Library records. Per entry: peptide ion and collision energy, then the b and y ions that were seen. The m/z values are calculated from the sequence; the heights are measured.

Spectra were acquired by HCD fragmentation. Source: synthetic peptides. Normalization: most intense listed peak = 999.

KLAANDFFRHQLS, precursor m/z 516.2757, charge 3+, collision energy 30
106.05 90 y(1)
110.07 40 imm. H
219.13 160 y(2)
242.19 90 b(2)
307.17 10 b(6)^2+
313.22 30 b(3)
347.19 60 y(3)
384.26 20 b(4)
394.21 20 y(6)^2+
467.75 240 y(7)^2+
484.25 50 y(4)
498.30 10 b(5)
525.26 20 y(8)^2+
532.29 70 b(9)^2+
582.28 100 y(9)^2+
600.82 999 b(10)^2+
613.33 200 b(6)
617.80 220 y(10)^2+
640.35 100 y(5)
653.32 999 y(11)^2+
664.85 729 b(11)^2+
709.86 719 y(12)^2+
721.39 30 b(12)^2+
760.40 20 b(7)
787.42 120 y(6)
934.49 60 y(7)
1049.52 30 y(8)
1063.57 20 b(9)
1163.56 30 y(9)
1234.60 20 y(10)

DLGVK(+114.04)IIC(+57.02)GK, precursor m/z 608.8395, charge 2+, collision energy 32
147.11 50 y(1)
204.13 250 y(2)
229.12 340 b(2)
286.14 669 b(3)
364.16 689 y(3)
385.21 90 b(4)
416.74 350 y(6)^2+
466.27 290 y(7)^2+
477.25 579 y(4)
494.78 440 y(8)^2+
551.33 120 y(9)^2+
590.33 639 y(5)
627.35 70 b(5)
740.43 60 b(6)
832.47 999 y(6)
853.51 30 b(7)
931.54 150 y(7)
988.56 619 y(8)
1013.54 20 b(8)

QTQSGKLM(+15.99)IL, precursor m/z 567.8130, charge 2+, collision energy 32
132.10 455 y(1)
230.11 543 b(2)
245.19 632 y(2)
392.22 191 y(3)
445.20 59 b(4)
445.72 88 b(8)^2+
502.27 147 b(9)^2+
505.31 118 y(4)
633.40 103 y(5)
690.42 514 y(6)
777.45 999 y(7)
890.44 118 b(8)
1003.52 44 b(9)
1006.56 162 y(9)

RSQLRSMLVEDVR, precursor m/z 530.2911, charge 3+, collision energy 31
175.12 80 y(1)
274.19 649 y(2)
321.20 10 b(5)^2+
485.28 10 b(4)
518.26 20 y(4)
536.31 10 b(9)^2+
600.83 30 b(10)^2+
609.34 10 y(10)^2+
617.33 20 y(5)
658.34 999 b(11)^2+
707.88 20 b(12)^2+
716.88 20 y(12)^2+
730.41 20 y(6)

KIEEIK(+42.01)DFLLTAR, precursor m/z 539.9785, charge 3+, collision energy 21
175.12 20 y(1)
230.65 90 y(4)^2+
246.16 60 y(2)
287.19 60 y(5)^2+
347.20 400 y(3)
360.72 80 y(6)^2+
371.23 50 b(3)
392.23 150 b(6)^2+
449.75 180 b(7)^2+
460.29 999 y(4)
500.27 60 b(4)
503.29 110 y(8)^2+
523.28 250 b(8)^2+
573.37 470 y(5)
579.82 220 b(9)^2+
613.36 150 b(5)
636.37 60 b(10)^2+
686.89 40 b(11)^2+
720.44 130 y(6)
783.46 90 b(6)
835.47 290 y(7)
898.49 380 b(7)
1005.57 30 y(8)
1045.56 420 b(8)
1158.64 150 b(9)

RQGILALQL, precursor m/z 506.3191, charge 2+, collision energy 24
132.10 90 y(1)
260.16 330 y(2)
284.68 20 b(5)^2+
320.20 220 b(6)^2+
373.24 90 y(3)
376.74 719 b(7)^2+
440.77 270 b(8)^2+
444.28 20 y(4)
455.27 110 b(4)
557.37 20 y(5)
568.36 250 b(5)
639.39 999 b(6)
752.48 949 b(7)
880.54 250 b(8)

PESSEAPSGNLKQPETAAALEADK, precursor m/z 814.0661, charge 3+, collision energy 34
147.11 190 y(1)
227.10 999 b(2)
262.14 280 y(2)
314.13 450 b(3)
333.18 390 y(3)
401.17 100 b(4)
462.22 290 y(4)
530.21 190 b(5)
558.28 70 y(11)^2+
575.30 290 y(5)
601.25 280 b(6)
646.34 290 y(6)
663.32 40 b(13)^2+
686.36 30 y(13)^2+
698.30 20 b(7)
717.38 240 y(7)
776.37 10 b(15)^2+
785.33 20 b(8)
788.41 150 y(8)
842.35 30 b(9)
862.41 10 b(17)^2+
889.46 230 y(9)
920.48 160 y(18)^2+
933.45 10 b(19)^2+
955.99 90 y(19)^2+
956.40 70 b(10)
1018.51 90 y(10)
1020.52 30 y(20)^2+
1054.51 10 b(21)^2+
1064.03 20 y(21)^2+
1069.48 80 b(11)
1107.55 70 y(22)^2+
1115.56 989 y(11)
1172.07 10 y(23)^2+
1197.57 30 b(12)
1243.62 100 y(12)
1325.63 30 b(13)
1371.71 80 y(13)
1484.80 20 y(14)
1839.94 20 y(18)

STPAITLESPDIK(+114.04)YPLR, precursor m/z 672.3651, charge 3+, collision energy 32
175.12 150 y(1)
189.09 300 b(2)
286.14 30 b(3)
288.20 40 y(2)
357.18 50 b(4)
385.26 689 y(3)
395.73 120 y(5)^2+
452.27 170 y(6)^2+
470.26 20 b(5)
548.32 999 y(4)
558.31 709 y(8)^2+
601.83 200 y(9)^2+
684.39 30 b(7)
722.89 50 y(11)^2+
773.42 90 y(12)^2+
790.46 719 y(5)
829.96 50 y(13)^2+
864.45 30 b(15)^2+
865.48 40 y(14)^2+
903.54 310 y(6)
914.00 60 y(15)^2+
1018.57 260 y(7)
1115.62 799 y(8)
1202.65 490 y(9)
1331.70 400 y(10)
1444.78 80 y(11)
1545.83 100 y(12)

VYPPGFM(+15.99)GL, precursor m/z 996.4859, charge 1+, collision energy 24
637.30 20 y(6)
661.33 20 b(6)
734.35 999 y(7)
808.37 20 b(7)

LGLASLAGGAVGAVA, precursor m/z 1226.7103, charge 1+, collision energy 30
355.23 301 b(4)
442.27 630 b(5)
555.35 410 b(6)
626.39 506 b(7)
740.43 410 b(9)
811.47 999 b(10)
910.54 534 b(11)
967.56 397 b(12)
1038.59 342 b(13)

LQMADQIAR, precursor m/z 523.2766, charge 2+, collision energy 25
175.12 30 y(1)
242.15 579 b(2)
246.16 40 y(2)
359.24 30 y(3)
373.19 70 b(3)
402.71 20 y(7)^2+
444.23 20 b(4)
466.73 80 y(8)^2+
487.30 60 y(4)
602.33 100 y(5)
673.36 270 y(6)
800.40 10 b(7)
804.40 999 y(7)
932.46 30 y(8)

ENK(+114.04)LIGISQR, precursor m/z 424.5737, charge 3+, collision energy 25
175.12 30 y(1)
195.61 20 y(3)^2+
252.15 20 y(4)^2+
300.16 10 b(4)^2+
303.18 30 y(2)
337.20 30 y(6)^2+
390.21 460 y(3)
486.23 40 b(3)
503.29 120 y(4)
514.81 20 y(8)^2+
560.32 999 y(5)
599.31 100 b(4)
673.40 140 y(6)
712.40 20 b(5)
769.42 40 b(6)

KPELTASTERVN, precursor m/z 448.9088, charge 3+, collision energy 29
133.06 290 y(1)
226.15 100 b(2)
232.13 40 y(2)
285.17 50 b(5)^2+
309.66 190 y(5)^2+
353.18 100 y(6)^2+
355.20 150 b(3)
364.20 30 b(7)^2+
388.23 270 y(3)
468.28 360 b(4)
517.27 999 y(4)
557.30 180 b(10)^2+
560.29 20 y(10)^2+
569.33 609 b(5)
606.83 80 b(11)^2+
618.32 859 y(5)
640.37 809 b(6)
705.35 599 y(6)
727.40 190 b(7)
776.39 80 y(7)
828.45 20 b(8)